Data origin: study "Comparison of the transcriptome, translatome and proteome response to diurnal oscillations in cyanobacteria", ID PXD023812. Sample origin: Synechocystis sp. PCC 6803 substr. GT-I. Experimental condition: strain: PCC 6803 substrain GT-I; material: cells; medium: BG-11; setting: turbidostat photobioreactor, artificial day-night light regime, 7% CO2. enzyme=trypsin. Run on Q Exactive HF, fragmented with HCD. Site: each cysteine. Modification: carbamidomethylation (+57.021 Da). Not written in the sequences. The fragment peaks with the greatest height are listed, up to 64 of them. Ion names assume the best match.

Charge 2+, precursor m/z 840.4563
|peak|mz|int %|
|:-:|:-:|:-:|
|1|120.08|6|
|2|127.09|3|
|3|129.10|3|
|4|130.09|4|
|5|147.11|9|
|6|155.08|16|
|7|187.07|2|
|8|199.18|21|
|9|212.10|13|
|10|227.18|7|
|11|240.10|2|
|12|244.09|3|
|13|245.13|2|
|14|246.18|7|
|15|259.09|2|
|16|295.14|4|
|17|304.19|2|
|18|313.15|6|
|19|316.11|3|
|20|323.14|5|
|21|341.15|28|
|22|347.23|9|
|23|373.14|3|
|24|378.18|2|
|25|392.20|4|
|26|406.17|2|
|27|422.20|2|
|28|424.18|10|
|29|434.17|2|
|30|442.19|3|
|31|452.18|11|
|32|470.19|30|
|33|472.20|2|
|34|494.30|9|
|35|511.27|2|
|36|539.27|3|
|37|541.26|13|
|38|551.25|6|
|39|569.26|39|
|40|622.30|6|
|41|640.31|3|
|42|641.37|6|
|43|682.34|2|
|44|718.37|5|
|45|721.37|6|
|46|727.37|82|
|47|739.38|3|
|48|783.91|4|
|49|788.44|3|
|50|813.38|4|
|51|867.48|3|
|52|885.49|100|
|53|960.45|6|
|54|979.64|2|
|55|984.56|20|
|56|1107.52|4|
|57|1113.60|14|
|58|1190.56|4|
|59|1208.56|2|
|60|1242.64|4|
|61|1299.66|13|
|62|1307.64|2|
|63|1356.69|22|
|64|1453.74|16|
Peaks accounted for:
ion	m/z
y1	147.11
y2	246.18
y3	347.23
y4	494.30
y5	641.37
y6	788.44
y7	885.49
y8	984.56
y9	1113.60
y10	1242.64
y11	1299.66
y12	1356.69
y13	1453.74
y13(2+)	727.37
y14(2+)	783.91
b2	227.18
y1-18	129.10
y1-17	130.09
y7-18	867.48
y13-18(2+)	718.37
a2	199.18
int PG-28	127.09
int PG	155.08
int GE	187.07
int PGG	212.10
int GGE	244.09
int PF	245.13
int EE	259.09
int GEE	316.11
int PGGE	341.15
int GGEE	373.14
int PFF	392.20
int PGGEE	470.19
int PFFF	539.27
int PGGEEV	569.26
int PFFFT	640.31
int PFFFTV	739.38
imm. F	120.08
Top hit: LLPGGEEVPFFFTVK (very high)
Modifications: none
Molecular formula: C83H122N16O21
Calculated monoisotopic mass: 1678.8970 Da
Cleavages seen: 14 of 14
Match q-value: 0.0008
Protein: Photosystem II extrinsic protein O (psbO, P10549)
Position in protein: 138-152
Measured neutral mass: 1678.898 Da
Residues whose order the peaks leave open: none